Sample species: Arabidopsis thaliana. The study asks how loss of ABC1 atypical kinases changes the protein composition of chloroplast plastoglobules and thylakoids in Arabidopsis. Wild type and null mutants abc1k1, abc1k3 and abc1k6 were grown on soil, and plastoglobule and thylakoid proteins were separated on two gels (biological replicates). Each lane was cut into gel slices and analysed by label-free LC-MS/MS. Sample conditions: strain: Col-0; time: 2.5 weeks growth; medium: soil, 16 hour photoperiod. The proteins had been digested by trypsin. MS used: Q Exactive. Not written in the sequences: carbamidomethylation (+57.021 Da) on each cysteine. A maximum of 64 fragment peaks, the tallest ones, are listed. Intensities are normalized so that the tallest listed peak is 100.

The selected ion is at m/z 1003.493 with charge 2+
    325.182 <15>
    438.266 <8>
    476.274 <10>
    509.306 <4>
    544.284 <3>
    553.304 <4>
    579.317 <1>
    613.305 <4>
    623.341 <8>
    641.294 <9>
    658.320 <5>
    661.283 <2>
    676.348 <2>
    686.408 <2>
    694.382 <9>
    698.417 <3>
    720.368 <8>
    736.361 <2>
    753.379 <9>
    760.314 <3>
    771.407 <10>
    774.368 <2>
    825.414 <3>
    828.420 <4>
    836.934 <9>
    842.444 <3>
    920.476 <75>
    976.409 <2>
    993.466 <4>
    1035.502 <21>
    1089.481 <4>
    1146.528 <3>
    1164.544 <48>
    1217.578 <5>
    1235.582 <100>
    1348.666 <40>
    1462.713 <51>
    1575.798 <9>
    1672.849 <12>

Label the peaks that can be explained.
476.274 y4, 544.284 b5, 623.341 y5, 641.294 b6-NH3, 658.320 b6, 661.283 int. PEAFSE, 694.382 y6, 771.407 b7, 825.414 b8-NH3, 828.420 y15-NH3 2+, 836.934 y15 2+, 842.444 b8, 920.476 y8, 1035.502 y9, 1146.528 y10-H2O, 1164.544 y10, 1217.578 y11-H2O, 1235.582 y11, 1348.666 y12, 1462.713 y13, 1575.798 y14, 1672.849 y15

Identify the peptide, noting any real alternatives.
{"AFDPLNLAEDPEAFSELK": "99%"}

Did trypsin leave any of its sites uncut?
Missed sites: 0.

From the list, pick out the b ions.
b5, b6, b7 and b8.

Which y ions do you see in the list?
y4, y5, y6, y8, y9, y10, y11, y12, y13, y14 and y15.